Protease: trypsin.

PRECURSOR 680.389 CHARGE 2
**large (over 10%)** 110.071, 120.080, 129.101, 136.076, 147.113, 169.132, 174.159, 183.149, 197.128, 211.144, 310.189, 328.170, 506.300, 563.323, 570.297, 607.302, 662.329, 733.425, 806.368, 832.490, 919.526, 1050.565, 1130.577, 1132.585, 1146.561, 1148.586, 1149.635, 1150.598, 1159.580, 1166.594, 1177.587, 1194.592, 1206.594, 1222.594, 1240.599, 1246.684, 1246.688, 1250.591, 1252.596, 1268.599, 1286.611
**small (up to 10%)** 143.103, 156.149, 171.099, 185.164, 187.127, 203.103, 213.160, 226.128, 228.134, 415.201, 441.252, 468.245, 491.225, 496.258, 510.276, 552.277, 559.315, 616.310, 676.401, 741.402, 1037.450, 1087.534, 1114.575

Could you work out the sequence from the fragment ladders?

The 2+ precursor ion, m/z 680.389, has neutral mass 1358.763 Da.

Reading the y ions from the C-terminus, with water plus a proton (19.018) as the start:
y1 147.113: +128.095 = K
y? 506.300: +359.187 = unidentified residues
y? 563.323: +57.023 = G
y? 676.401: +113.078 = L/I
y? 733.425: +57.024 = G
y? 832.490: +99.065 = V
y? 919.526: +87.036 = S
y? 1050.565: +131.039 = M
y? 1149.635: +99.070 = V
y? 1246.688: +97.053 = P
From: last y ion; to: whole peptide (MH+); difference: 113.08 = L/I

Here is the b series, read from the N-terminus and starting from a proton (1.007):
b2 211.144: +210.137 = possibly L/I + P (order not shown)
b4 441.252: +230.108 = possibly E + T, or M + V (order not shown)

Putting the steps together: LPVMSVGLG(359.187 Da)K. This is not a full sequence. I and L are not distinguished.

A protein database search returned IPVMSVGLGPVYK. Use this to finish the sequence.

359.187: PVY, 359.185 by calculation
Calculated mass 1358.763 Da; observed 1358.763 Da.

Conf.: secure, 99%
Peak annotations:
147.113	y1
506.300	y4
563.323	y5
676.401	y6
733.425	y7
832.490	y8
919.526	y9
1050.565	y10
1149.635	y11
1246.688	y12
211.144	b2
441.252	b4
129.101	y1-H2O
510.276	b5-H2O
183.149	a2
228.134	internal-GLG
328.170	internal-PVM
415.201	internal-PVMS
136.076	imm Y